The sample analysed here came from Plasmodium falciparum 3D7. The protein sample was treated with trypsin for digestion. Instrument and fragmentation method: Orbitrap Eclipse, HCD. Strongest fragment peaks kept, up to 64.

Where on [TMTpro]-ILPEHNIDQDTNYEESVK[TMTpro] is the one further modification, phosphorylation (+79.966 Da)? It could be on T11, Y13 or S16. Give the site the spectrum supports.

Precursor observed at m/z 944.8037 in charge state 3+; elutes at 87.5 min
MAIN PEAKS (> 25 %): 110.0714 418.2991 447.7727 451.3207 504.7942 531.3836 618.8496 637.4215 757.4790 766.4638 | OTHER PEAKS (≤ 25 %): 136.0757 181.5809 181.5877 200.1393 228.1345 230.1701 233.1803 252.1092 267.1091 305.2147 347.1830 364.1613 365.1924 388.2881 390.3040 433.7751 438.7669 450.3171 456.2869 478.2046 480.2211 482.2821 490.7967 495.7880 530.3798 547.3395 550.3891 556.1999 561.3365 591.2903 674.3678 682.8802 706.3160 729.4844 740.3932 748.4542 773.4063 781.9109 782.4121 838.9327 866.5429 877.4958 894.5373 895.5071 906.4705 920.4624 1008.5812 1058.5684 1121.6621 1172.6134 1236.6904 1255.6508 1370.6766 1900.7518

Putting the modification on T11 matches y6 at 1058.5684 and y7 at 1172.6134; putting it on Y13 does not. Evidence: y3 at 637.4215, y4 at 766.4638 and y5 at 895.5071. Fits T11. Does not fit S16. The peptide is [TMTpro]-ILPEHNIDQDT[Phospho]NYEESVK[TMTpro], with the modification on T11.

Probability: 0.99
Ions assigned: imm H = 110.0714, imm Y = 136.0757, NI-CO internal = 200.1393, NI internal = 228.1345, HN internal = 252.1092, EH internal = 267.1091, whole tag = 305.2147, PEH internal = 364.1613, HNI internal = 365.1924, a1 = 390.3040, b1 = 418.2991, b5-H2O^2 = 438.7669, b5^2 = 447.7727, y1 = 451.3207, PEHN internal = 478.2046, HNID internal = 480.2211, b6-H2O^2 = 495.7880, b6^2 = 504.7942, b2 = 531.3836, y2 = 550.3891, b7^2 = 561.3365, PEHNI internal = 591.2903, b8^2 = 618.8496, y3 = 637.4215, b9-NH3^2 = 674.3678, b9^2 = 682.8802, PEHNID internal = 706.3160, a4 = 729.4844, b10^2 = 740.3932, y4-H2O = 748.4542, b4 = 757.4790, y4 = 766.4638, b11-H3PO4^2 = 781.9109, b11-H3PO4^2 M+1 = 782.4121, b12-H3PO4^2 = 838.9327, a5 = 866.5429, y5-H2O = 877.4958, b5 = 894.5373, y5 = 895.5071, b13-H3PO4^2 = 920.4624, b6 = 1008.5812, y6 = 1058.5684, b7 = 1121.6621, y7 = 1172.6134, b8 = 1236.6904, y8-H3PO4 = 1255.6508, y9-H3PO4 = 1370.6766